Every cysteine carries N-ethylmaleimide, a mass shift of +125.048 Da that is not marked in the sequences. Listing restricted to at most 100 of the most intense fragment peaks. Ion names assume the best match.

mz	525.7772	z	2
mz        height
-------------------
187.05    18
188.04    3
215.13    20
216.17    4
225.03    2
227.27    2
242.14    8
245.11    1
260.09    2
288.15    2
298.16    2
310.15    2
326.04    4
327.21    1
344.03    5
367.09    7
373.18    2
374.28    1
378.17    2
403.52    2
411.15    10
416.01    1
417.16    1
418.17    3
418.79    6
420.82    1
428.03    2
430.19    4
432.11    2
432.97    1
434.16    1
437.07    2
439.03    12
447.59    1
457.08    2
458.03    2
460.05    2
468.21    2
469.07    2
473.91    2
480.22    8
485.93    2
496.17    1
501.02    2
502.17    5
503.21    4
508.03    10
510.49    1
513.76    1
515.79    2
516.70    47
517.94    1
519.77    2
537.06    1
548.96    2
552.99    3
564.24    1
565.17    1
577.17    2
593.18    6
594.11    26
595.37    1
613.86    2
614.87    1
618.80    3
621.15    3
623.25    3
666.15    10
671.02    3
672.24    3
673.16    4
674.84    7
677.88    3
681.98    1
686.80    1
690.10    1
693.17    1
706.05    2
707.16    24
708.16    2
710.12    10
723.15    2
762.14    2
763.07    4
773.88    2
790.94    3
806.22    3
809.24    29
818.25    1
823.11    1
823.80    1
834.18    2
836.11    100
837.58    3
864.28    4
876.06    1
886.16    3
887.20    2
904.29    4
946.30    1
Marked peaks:
y7 836.11
precursor-H2O^2+ 516.70
y6 707.16
b2 215.13
a2 187.05
y2-H2O 242.14
b3 344.03
b8 904.29
b3-H2O 326.04
y4 430.19
b5 621.15
b8-H2O 886.16
b4 458.03
y3 373.18
y2 260.09
y6 M+1 708.16
Peptide: DVENYGLLK
Confidence: very strong, 99%
Precursor mass error: +0.5 ppm
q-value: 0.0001
Residues whose order the peaks leave open: D1-V2

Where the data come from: The digest was prepared with trypsin. Acquired on Orbitrap Fusion Lumos with CID. Fragment m/z values are accurate only to about 0.5.